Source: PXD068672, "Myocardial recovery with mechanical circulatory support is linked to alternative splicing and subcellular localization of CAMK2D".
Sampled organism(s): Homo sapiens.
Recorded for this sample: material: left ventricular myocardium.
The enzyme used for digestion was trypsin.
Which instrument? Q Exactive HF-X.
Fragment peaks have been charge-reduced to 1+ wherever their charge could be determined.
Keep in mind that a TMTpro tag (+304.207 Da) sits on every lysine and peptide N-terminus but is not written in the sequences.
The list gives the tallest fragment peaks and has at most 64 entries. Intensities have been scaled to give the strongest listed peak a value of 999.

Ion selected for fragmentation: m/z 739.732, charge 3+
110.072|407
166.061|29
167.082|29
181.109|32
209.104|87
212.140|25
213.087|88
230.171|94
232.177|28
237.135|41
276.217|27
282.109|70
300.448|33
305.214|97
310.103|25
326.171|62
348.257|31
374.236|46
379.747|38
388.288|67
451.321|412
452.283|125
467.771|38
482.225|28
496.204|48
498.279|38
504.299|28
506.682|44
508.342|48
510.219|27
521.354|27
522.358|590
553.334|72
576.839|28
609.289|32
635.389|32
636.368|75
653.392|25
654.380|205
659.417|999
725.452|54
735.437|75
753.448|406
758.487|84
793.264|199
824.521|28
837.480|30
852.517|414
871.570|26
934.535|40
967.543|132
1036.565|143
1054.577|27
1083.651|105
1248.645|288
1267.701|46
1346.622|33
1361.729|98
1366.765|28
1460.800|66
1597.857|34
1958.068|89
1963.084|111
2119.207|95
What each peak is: 110.072 [immonium H], 181.109 [int HA-CO], 209.104 [int HA], 213.087 [int PD], 237.135 [int VH], 305.214 [intact tag], 326.171 [int PDL], 379.747 [y4^2+], 451.321 [y1], 452.283 [b1], 522.358 [y2], 553.334 [b2], 576.839 [y8-H3PO4^2+], 636.368 [b3-H2O], 654.380 [b3], 659.417 [y3], 725.452 [a4], 735.437 [b4-H2O], 753.448 [b4], 758.487 [y4], 824.521 [a5], 852.517 [b5], 871.570 [y5], 967.543 [b6], 1036.565 [b7-H3PO4], 1083.651 [y7], 1248.645 [b9-H3PO4], 1267.701 [y9-H3PO4], 1346.622 [b9], 1361.729 [b10-H3PO4], 1366.765 [y10-H3PO4], 1460.800 [b11-H3PO4], 1597.857 [b12-H3PO4]
Candidate sequences:
1) FTTVVDS[+79.9663]PDLVHAK (99%)
Modifications: phosphorylation on S7
Molecular formula: C85[13C]14H160N19[15N]4O31P
Theoretical neutral mass: 2216.1739 Da
Matched intensity: 78%
Bond coverage: 12 of 13
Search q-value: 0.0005
Source protein: Nebulin-related-anchoring protein (NRAP, Q86VF7)
Species: Homo sapiens
Neutral mass: 2216.174 Da